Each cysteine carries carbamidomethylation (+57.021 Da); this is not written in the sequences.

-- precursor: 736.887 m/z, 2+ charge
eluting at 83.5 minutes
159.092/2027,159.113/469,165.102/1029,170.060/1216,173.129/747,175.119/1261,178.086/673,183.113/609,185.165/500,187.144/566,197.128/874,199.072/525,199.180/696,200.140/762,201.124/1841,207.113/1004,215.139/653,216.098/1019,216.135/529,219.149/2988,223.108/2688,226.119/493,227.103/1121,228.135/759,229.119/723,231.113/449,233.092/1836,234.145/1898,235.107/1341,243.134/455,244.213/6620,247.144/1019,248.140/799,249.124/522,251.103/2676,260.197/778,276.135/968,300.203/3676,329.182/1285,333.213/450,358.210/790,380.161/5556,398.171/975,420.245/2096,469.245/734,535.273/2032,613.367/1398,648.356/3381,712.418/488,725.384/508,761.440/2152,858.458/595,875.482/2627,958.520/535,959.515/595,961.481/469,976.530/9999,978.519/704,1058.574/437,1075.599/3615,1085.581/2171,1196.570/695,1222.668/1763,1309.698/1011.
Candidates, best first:
  YSFVTNLLDSVSK (confidence 0.99)
Mods: none
Formula: C67H105N15O22
Matched intensity: 64%
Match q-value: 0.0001
Taxon: Entamoeba histolytica
Stretches of unproven order: S12-K13
Annotated peaks: 976.530 y9 | 380.161 b3-H2O | 1075.599 y10 | 648.356 y6 | 219.149 int FV-CO | 223.108 a2 | 251.103 b2 | 875.482 y8 | 761.440 y7 | 420.245 y4 | 535.273 y5 | 234.145 y2 | 201.124 int VT | 233.092 b2-H2O | 1222.668 y11 | 235.107 int SF | 329.182 int TNL | 216.098 int TN | 247.144 int FV | 1309.698 y12 | 207.113 int SF-CO | 398.171 b3 | 200.140 int NL-CO | 228.135 int NL | 173.129 int VT-CO | 229.119 int LD | 183.113 int VT-H2O | 858.458 y8-NH3 | 959.515 y9-H2O 13C | 958.520 y9-H2O | 216.135 y2-H2O | 333.213 y3 | 1058.574 y10-NH3

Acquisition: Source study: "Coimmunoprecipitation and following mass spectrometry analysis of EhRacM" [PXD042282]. The analysed material came from Entamoeba histolytica HM-1:IMSS. Conditions of this sample: strain: HM-1:IMSS; material: trophozoites; genotype: empty vector (pEhEx-HA mock); treatment: DSP crosslinking; medium: BIS medium; extract: anti-HA co-immunoprecipitation eluate. Peptides were generated by digestion with trypsin. Spectra from Orbitrap Fusion Lumos.